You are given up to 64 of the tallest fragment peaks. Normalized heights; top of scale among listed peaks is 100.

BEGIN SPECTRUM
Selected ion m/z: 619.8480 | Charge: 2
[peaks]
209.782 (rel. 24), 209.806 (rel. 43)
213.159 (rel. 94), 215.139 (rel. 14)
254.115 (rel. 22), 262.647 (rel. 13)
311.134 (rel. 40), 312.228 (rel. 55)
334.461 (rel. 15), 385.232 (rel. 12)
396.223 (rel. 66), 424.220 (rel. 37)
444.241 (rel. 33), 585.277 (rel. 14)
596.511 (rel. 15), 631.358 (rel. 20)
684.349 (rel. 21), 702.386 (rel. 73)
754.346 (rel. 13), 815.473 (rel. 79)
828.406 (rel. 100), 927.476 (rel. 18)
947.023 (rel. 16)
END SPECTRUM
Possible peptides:
1. (pyro)-QAAGIIAQEAKR | 90%
Modified residues: cyclisation to pyroglutamate on the N-terminus
Precursor mass error: +2.9 ppm
Bond coverage: 5 of 11
Source protein: Small ribosomal subunit protein uS2 (rpsB, B1XQQ1)
Residues: 75-86
Neutral mass: 1237.681 Da
Residues the ladder does not order: Q1-A3, Q8-R12
Matched peaks:
m/z 254.115: b3
m/z 311.134: b4
m/z 396.223: a5
m/z 424.220: b5
m/z 631.358: y5
m/z 702.386: y6
m/z 815.473: y7

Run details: Species listed for the study: Synechococcus sp. and Picosynechococcus sp. PCC 7002. Sample conditions: strain: PCC 7002; material: cells; medium: A+ medium, 37 °C, continuous light; treatment: biotin-phenol 2.5 mM 30 min then H2O2 10 mM 1 min (APEX2 labelling); extract: streptavidin enrichment of biotinylated proteins, on-bead trypsin digest. Peptides were produced with trypsin as the protease. The mass spectrometer was Q Exactive HF-X. Processing: isotope clusters collapsed and converted to charge 1; other peaks left as measured.